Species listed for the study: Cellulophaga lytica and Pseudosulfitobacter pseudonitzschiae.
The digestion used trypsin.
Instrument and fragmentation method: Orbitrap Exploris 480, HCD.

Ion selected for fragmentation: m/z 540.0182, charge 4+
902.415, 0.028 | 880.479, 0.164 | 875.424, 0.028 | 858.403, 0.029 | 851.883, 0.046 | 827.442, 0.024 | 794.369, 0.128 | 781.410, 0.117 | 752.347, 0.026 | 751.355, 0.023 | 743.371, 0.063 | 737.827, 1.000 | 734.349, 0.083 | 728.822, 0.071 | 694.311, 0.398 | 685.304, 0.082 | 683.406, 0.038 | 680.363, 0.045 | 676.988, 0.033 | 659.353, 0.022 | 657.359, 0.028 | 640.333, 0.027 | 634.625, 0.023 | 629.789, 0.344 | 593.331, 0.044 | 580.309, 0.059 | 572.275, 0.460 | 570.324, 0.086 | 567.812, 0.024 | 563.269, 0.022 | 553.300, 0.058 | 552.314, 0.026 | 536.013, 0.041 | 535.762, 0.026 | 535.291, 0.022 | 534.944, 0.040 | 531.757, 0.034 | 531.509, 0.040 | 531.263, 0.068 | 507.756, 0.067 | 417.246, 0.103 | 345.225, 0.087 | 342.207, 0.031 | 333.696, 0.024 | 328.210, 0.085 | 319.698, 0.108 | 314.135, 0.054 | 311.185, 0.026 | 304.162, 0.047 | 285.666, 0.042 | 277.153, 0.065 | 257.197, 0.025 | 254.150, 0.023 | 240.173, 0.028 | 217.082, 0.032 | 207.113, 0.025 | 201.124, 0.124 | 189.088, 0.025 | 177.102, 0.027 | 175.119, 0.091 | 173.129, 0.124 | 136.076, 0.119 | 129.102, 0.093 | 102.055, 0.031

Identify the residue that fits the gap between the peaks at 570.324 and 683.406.
The two peaks differ by 113.082; this matches leucine or isoleucine (L/I), residue mass 113.084.

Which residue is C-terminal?
Arginine [R].

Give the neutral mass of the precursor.
Evaluating 4 × (m/z − 1.00728) gives 2156.044 Da.

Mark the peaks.
y1: 175.119
y2: 304.162
y3: 417.246
y4: 580.309
y5: 743.371
y6: 858.403
y9++: 629.789
y10++: 694.311
y11++: 737.827
y12++: 794.369
y13++: 851.883
y14++: 902.415
y16+++: 676.988
b2: 257.197
b2++: 129.102
b5: 570.324
b5++: 285.666
b6: 683.406
b6++: 342.207
b9++: 507.756
b10++: 572.275
y10-H2O++: 685.304
y11-H2O++: 728.822
b2-NH3: 240.173
b5-H2O: 552.314
b5-NH3: 553.300
b5-NH3++: 277.153
b6-NH3++: 333.696
b10-H2O++: 563.269
p-NH3++++: 535.762
internal TD-CO: 189.088
internal TD: 217.082
internal PTD: 314.135
imm. E: 102.055
imm. Y: 136.076
p-NH3++++ 13C: 536.013

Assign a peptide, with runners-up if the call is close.
1) KKPTDLSEDERDYYLER - confident
Likely co-fragmented peptide: SIVTSPSYVK (2+), giving b2 201.124, y5 593.331, y6 680.363, y7 781.410, y8 880.479